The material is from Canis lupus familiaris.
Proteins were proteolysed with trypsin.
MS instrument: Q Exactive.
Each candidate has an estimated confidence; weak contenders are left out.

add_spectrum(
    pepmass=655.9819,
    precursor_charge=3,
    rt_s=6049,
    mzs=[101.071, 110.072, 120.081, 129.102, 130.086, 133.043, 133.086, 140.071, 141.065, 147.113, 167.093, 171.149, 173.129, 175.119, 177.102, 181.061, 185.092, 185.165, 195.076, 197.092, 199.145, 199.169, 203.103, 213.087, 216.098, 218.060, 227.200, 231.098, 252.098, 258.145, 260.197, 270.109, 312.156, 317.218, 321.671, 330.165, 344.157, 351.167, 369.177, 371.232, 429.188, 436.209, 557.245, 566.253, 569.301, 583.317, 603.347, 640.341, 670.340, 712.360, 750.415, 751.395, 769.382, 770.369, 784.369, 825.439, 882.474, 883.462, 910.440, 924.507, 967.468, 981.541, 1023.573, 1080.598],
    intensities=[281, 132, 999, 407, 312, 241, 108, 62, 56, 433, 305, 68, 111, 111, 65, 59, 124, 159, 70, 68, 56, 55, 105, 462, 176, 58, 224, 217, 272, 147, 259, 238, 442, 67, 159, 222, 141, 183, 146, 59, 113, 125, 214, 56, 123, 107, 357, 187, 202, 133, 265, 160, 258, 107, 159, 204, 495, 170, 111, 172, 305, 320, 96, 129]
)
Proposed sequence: (cam)-FSHQLNSQGC(cam)FSQQIK
Estimated probability: 0.45
Alternative assignments: FSH(cam)QLNSQGC(cam)FSQQIK (0.30)
The peaks do not settle the modification site.
Precursor neutral mass: 1964.924 Da
Ions assigned for the leading candidate:
mz,ion
101.071,imm Q
110.072,imm H
120.081,imm F
129.102,y1-H2O
130.086,y1-NH3
133.043,imm C(cam)
147.113,y1
177.102,a1
260.197,y2
344.157,int(SQQ)
371.232,y3-NH3
429.188,b3
436.209,b7²⁺
557.245,b4
603.347,y5
670.340,b5
750.415,y6
769.382,y13²⁺
784.369,b6
910.440,y7
967.468,y8